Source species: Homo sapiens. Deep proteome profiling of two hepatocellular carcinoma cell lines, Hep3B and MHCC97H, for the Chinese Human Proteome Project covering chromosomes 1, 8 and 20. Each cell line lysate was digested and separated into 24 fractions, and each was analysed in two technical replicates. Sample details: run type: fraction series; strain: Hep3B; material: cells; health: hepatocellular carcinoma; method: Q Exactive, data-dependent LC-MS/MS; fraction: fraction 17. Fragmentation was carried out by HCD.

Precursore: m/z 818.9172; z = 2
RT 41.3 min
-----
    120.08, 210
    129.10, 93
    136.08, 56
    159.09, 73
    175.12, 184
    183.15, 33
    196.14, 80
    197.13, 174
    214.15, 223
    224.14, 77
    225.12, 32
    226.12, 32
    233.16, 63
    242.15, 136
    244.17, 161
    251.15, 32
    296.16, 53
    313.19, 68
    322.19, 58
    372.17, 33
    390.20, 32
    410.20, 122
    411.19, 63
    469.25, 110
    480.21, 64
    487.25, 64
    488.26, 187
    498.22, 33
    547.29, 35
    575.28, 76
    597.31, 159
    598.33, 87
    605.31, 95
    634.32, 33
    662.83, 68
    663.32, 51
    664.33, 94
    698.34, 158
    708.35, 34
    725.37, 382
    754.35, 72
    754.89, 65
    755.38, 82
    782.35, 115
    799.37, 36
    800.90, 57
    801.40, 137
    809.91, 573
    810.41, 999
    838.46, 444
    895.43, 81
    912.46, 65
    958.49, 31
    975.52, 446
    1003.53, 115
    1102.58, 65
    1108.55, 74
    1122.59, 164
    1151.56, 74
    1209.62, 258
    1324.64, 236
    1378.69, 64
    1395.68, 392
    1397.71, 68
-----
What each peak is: immonium F 120.08, y1 175.12, a2 214.15, b2-H2O 224.14, b2-NH3 225.12, b2 242.15, internal HL 251.15, b3-NH3 296.16, b3 313.19, y2 322.19, internal SFH 372.17, b4-H2O 410.20, b4-NH3 411.19, y3 469.25, y7++ 488.26, b5-NH3 498.22, y4 597.31, y9++ 605.31, y10++ 662.83, y11++ 698.34, y5-NH3 708.35, y5 725.37, y12++ 754.89, y12++ 13C 755.38, b7-NH3 782.35, b7 799.37, parent-H2O++ 809.91, parent-NH3++ 810.41, y6 838.46, b8-NH3 895.43, b8 912.46, y7-NH3 958.49, y7 975.52, y8 1122.59, b10-NH3 1151.56, y9 1209.62, y10 1324.64, y11 1395.68
Possible peptides:
1. QLADSFHLQQFFR, 99%
PTMs: none; Formula: C76H109N21O20; Monoisotopic mass: 1635.8158 Da; Precursor mass error: +2.5 ppm; Matched intensity: 77%; Bond coverage: 12 of 12; From protein: Spectrin alpha chain, non-erythrocytic 1 (SPTAN1, Q13813); Position in protein: 568-580; Residues the ladder does not order: none